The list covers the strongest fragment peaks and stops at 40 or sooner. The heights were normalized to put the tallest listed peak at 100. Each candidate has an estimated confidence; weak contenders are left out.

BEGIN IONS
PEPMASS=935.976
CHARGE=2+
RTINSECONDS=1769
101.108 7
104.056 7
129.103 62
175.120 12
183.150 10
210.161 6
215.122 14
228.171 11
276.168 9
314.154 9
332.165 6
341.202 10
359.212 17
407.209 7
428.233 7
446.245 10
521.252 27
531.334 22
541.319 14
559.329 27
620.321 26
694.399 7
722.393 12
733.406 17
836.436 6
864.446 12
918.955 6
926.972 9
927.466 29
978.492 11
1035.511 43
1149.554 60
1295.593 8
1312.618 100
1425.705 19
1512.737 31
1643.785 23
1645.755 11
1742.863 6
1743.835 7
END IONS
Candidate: KVMSIYNGNMIVNMTR
How sure: secure
PTMs: none | Elemental formula: C79H135N23O23S3 | Theoretical neutral mass: 1869.9263 Da | Backbone bonds with an ion: 14 of 15 | Protein match: Elongation factor 2 (fusA, Q6LXI2) | Protein positions: 540-555 | Species: Methanococcus maripaludis | Observed mass: 1869.937 Da
Ions assigned: 101.108 = a1, 175.120 = y1, 210.161 = b2-H2O, 228.171 = b2, 276.168 = y2, 314.154 = MSI-H2O internal, 332.165 = MSI internal, 341.202 = b3-H2O, 359.212 = b3, 407.209 = y3, 428.233 = b4-H2O, 446.245 = b4, 521.252 = y4, 531.334 = a5, 541.319 = b5-H2O, 559.329 = b5, 620.321 = y5, 694.399 = a6, 722.393 = b6, 733.406 = y6, 836.436 = b7, 864.446 = y7, 926.972 = precursor-H2O++, 927.466 = precursor-NH3++, 978.492 = y8, 1035.511 = y9, 1149.554 = y10, 1295.593 = y11-NH3, 1312.618 = y11, 1425.705 = y12, 1512.737 = y13, 1643.785 = y14

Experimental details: Organisms in this study: Nitratidesulfovibrio vulgaris str. Hildenborough and Methanococcus maripaludis S2. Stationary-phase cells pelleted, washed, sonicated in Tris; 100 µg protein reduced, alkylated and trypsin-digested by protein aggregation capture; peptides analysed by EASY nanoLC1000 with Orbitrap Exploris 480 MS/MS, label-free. Peptides were produced with trypsin as the protease. Spectra from Orbitrap Exploris 480, fragmentation method HCD.